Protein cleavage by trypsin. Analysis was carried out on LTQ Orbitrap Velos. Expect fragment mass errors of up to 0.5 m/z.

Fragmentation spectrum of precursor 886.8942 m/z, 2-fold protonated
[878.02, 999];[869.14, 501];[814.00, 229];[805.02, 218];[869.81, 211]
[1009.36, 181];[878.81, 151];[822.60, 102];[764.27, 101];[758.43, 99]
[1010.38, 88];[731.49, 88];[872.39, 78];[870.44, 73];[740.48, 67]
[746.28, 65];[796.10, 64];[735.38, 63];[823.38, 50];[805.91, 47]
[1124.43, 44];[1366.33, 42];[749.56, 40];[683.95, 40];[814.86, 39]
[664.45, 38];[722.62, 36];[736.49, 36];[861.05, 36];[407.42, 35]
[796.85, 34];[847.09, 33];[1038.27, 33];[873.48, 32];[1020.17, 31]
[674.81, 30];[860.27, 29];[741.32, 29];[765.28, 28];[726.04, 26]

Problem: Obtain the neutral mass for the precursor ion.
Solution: 1771.774 Da, where the mass equals 2 times (m/z − 1.00728).

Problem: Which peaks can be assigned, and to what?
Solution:
664.45	y5
735.38	y6
872.39	y7
1009.36	y8
1124.43	y9
758.43	y12++
822.60	y13++
764.27	b6
1038.27	b8
1366.33	b11
746.28	b6-H2O
1020.17	b8-H2O
878.02	parent-H2O++
736.49	y6 M+1
765.28	b6 M+1
873.48	y7 M+1
1010.38	y8 M+1

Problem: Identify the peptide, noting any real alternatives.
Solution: EKC[Methylthio]NQDHHAQELFK
Est. probability: 99%
Other candidates: none in contention